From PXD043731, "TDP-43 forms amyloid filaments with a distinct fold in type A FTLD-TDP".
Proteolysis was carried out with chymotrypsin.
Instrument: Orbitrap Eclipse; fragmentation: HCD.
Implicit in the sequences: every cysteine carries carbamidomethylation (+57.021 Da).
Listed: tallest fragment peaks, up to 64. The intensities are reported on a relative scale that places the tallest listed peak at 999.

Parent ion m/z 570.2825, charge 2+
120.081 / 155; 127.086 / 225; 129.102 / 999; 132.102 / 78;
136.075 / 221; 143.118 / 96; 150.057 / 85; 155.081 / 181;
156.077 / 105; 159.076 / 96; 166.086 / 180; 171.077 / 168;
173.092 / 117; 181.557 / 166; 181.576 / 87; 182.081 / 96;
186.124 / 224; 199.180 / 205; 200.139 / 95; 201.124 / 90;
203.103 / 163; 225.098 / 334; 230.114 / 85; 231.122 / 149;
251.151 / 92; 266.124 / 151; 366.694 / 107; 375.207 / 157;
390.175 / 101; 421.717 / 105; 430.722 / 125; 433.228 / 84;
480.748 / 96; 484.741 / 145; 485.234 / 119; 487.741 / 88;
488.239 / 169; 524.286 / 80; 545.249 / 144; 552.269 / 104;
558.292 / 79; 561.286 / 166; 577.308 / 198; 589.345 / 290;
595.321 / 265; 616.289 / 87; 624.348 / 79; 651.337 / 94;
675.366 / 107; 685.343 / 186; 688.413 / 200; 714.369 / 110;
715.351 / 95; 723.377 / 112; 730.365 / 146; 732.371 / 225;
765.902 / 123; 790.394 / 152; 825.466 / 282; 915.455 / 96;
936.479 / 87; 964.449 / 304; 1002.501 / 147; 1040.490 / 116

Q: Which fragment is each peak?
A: 166.09 -> y1 +F; 545.25 -> y4 +HQN; 616.29 -> y5 +A; 715.35 -> y6 +V; 1002.50 -> y9 +SSI; 225.10 -> b2 +HS; 524.29 -> b5 +SIV; 595.32 -> b6 +A; 732.37 -> b7 +H; 366.69 -> b7^2; 430.72 -> b8^2 +Q; 487.74 -> b9^2 +N; 390.18 -> y3-H2O; 577.31 -> b6-H2O; 714.37 -> b7-H2O; 421.72 -> b8-H2O^2; 120.08 -> Imm-F

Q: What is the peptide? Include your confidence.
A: HSSIVAHQNF
Confidence in the match: very high, 99%

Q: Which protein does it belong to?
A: E3 ubiquitin-protein ligase UBR2 (UBR2, Q8IWV8), residues 304 to 313.

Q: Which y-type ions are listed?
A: y1, y4, y5, y6 and y9.

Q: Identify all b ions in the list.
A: b2, b5, b6, b7, b8 and b9.

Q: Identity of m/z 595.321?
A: The peak at m/z 595.321 is the ion b6, which here means the first 6 residues (HSSIVA), charge 1+.